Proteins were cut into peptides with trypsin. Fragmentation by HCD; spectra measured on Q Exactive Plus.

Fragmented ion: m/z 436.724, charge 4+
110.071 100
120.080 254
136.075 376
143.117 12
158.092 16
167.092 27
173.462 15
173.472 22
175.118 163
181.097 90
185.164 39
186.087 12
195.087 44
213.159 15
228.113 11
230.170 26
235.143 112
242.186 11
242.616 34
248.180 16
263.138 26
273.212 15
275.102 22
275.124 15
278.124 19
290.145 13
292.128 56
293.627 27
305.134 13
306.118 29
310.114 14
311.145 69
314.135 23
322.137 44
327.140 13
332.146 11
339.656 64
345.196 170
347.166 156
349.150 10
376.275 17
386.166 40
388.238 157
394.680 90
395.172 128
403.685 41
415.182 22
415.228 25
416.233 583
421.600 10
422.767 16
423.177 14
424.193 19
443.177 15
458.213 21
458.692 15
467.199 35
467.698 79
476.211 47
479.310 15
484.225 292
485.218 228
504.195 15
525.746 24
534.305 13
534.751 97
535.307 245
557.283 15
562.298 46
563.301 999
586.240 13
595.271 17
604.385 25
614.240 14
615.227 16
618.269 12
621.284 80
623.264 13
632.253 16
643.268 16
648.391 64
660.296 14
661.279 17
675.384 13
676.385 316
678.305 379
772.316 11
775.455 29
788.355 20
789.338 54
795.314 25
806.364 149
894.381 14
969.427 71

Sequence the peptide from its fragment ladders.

The precursor appears at m/z 436.724 with charge 4+; its neutral mass is 1742.867 Da.

y ions: C-terminus first, starting mass water plus a proton (19.018):
y1 175.118: +156.100 = R
y2 290.145: +115.027 = D
y3 347.166: +57.021 = G
y4 484.225: +137.059 = H
y5 621.284: +137.059 = H
y6 678.305: +57.021 = G
y7 806.364: +128.059 = Q
y8 969.427: +163.063 = Y
Delta (MH+ - last y): 774.45 = an unresolved gap

b series, read from the N-terminus, starting from a proton (1.007):
b1 345.196: +344.189 = D with the terminal +229.16
b2 416.233: +71.037 = A
b3 563.301: +147.068 = F
b4 676.385: +113.084 = L/I
b5 775.455: +99.070 = V

The matched sequence, [+229.1629]-DAFIVYQGHHGDR, has a theoretical mass of 1742.869 Da. The steps do not tell L from I, so the letters chosen there are not shown by the ladders.

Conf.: 99%
Interpreted peaks:
175.118	y1 +R
290.145	y2 +D
347.166	y3 +G
484.225	y4 +H
242.616	y4^2
621.284	y5 +H
311.145	y5^2
678.305	y6 +G
339.656	y6^2
806.364	y7 +Q
403.685	y7^2
969.427	y8 +Y
485.218	y8^2
534.751	y9^2 +V
345.196	b1 +[+229.1629]-D
416.233	b2 +A
563.301	b3 +F
676.385	b4 +I
775.455	b5 +V
158.092	y1-17
467.199	y4-17
660.296	y6-18
661.279	y6-17
788.355	y7-18
789.338	y7-17
394.680	y7-18^2
395.172	y7-17^2
476.211	y8-18^2
525.746	y9-18^2
388.238	a2
535.307	a3
648.391	a4
167.092	internal GH-28
185.164	internal IV-28
186.087	internal QG
195.087	internal GH
213.159	internal IV
235.143	internal VY-28
263.138	internal VY
275.124	internal HH
292.128	internal YQ
310.114	internal HGD
332.146	internal GHH
349.150	internal YQG
110.071	imm. H
120.080	imm. F
136.075	imm. Y
230.170	tag ion